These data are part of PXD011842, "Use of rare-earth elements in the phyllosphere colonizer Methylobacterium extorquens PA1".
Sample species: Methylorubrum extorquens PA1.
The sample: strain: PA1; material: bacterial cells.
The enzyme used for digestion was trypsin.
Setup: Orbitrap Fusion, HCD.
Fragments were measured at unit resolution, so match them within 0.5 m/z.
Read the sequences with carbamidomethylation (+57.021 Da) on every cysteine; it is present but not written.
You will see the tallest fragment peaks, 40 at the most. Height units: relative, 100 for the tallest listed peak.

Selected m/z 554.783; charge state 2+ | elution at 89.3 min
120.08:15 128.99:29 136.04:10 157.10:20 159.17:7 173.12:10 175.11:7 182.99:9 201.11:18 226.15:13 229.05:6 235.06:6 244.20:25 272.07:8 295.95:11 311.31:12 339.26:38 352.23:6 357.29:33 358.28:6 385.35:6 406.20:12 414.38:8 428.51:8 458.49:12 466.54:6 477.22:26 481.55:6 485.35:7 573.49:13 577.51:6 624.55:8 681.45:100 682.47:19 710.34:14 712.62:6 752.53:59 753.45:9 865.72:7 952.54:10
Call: (carb)-LSLAGFAACR
Estimated probability: 90%
Chemical formula: C47H77N15O14S | Monoisotopic mass: 1107.5495 Da | Share of listed intensity explained: 72% | Backbone bonds with an ion: 8 of 9 | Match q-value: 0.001 | Stretches of unproven order: A8-C9
Identified fragments:
120.08	Imm-F
128.99	a1+
157.10	b1+
175.11	y1+
226.15	b2-H2O+
244.20	b2+
339.26	b3-H2O+
357.29	b3+
358.28	b3+ isotope
406.20	y3+
428.51	b4+
477.22	y4+
485.35	b5+
624.55	y5+
681.45	y6+
682.47	y6+ isotope
752.53	y7+
753.45	y7+ isotope
865.72	y8+
952.54	y9+